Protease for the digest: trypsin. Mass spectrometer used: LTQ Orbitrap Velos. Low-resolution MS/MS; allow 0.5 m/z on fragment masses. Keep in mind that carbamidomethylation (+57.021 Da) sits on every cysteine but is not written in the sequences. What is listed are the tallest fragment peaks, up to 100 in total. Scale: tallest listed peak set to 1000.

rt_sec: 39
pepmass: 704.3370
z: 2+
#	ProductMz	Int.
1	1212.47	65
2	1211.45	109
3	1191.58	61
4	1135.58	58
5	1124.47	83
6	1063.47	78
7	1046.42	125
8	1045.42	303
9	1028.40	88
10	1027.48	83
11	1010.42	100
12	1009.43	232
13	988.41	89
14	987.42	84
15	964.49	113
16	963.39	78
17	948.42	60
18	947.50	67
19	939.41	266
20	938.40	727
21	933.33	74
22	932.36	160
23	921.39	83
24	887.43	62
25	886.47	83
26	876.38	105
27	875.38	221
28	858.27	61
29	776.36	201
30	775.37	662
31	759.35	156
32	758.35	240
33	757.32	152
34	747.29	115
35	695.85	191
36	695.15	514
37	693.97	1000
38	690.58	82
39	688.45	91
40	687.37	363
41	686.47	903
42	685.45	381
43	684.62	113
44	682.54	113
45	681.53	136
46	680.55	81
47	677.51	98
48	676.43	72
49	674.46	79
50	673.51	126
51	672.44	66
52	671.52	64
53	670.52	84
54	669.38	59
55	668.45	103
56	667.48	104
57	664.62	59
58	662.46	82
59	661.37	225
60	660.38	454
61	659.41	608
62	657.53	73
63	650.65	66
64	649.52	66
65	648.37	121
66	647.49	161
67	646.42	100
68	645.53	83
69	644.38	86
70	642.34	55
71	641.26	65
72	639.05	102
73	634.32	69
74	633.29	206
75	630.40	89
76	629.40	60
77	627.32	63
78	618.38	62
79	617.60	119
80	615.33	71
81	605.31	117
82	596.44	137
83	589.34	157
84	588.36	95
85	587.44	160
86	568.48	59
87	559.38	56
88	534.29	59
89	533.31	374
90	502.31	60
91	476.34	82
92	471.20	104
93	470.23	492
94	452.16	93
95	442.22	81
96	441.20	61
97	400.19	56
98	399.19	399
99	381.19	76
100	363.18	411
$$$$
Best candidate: (+26.02)-IGSDAYNQGLSEK
Match confidence: 80%
Other contenders: none of these (confidence 20%)
Neutral mass: 1406.659 Da
Peaks accounted for: 363.18 (y3), 381.19 (b4-H2O), 399.19 (b4), 400.19 (b4 M+1), 442.22 (a5), 452.16 (b5-H2O), 470.23 (b5), 471.20 (b5 M+1), 476.34 (y4), 533.31 (y5), 534.29 (y5 M+1), 605.31 (a6), 615.33 (b6-H2O), 633.29 (b6), 634.32 (b6 M+1), 661.37 (y6), 662.46 (y6 M+1), 747.29 (b7), 758.35 (y7-NH3), 775.37 (y7), 776.36 (y7 M+1), 858.27 (b8-NH3), 875.38 (b8), 876.38 (b8 M+1), 921.39 (y8-NH3), 932.36 (b9), 933.33 (b9 M+1), 938.40 (y8), 939.41 (y8 M+1), 1009.43 (y9), 1010.42 (y9 M+1), 1027.48 (b10-H2O), 1045.42 (b10), 1046.42 (b10 M+1), 1124.47 (y10), 1211.45 (y11), 1212.47 (y11 M+1)